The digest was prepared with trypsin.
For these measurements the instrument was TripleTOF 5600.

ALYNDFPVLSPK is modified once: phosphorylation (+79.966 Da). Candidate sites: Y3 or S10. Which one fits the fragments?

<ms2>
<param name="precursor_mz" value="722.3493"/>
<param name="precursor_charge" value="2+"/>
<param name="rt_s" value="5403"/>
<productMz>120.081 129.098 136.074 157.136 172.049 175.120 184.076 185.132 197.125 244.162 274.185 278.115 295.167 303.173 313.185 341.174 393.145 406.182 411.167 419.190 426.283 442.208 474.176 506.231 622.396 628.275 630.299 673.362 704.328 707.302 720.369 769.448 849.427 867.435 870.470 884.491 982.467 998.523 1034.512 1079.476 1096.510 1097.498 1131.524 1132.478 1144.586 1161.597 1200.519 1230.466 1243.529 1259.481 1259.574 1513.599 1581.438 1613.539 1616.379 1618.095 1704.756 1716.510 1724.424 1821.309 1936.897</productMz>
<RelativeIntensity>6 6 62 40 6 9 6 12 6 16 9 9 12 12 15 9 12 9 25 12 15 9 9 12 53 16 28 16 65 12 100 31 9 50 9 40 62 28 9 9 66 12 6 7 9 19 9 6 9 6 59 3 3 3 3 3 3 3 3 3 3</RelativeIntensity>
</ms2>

Assigned site S10: ALYNDFPVLS(ph)PK. The modification must be on S10, not on Y3, to fit y6 at 720.369, y8 at 982.467 and y9 at 1096.510.

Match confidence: secure, 99%
Marked peaks: 120.081 imm F; 136.074 imm Y; 157.136 a2; 185.132 b2; 244.162 y2; 278.115 internal YN; 313.185 y3-H3PO4; 411.167 y3; 506.231 y4-H2O; 622.396 y6-H3PO4; 630.299 y10 2+; 673.362 precursor-H3PO4 2+; 707.302 b6-NH3; 720.369 y6; 769.448 y7-H3PO4; 849.427 y7-H2O; 867.435 y7; 884.491 y8-H3PO4; 982.467 y8; 998.523 y9-H3PO4; 1079.476 y9-NH3; 1096.510 y9; 1161.597 y10-H3PO4; 1200.519 b10; 1259.574 y10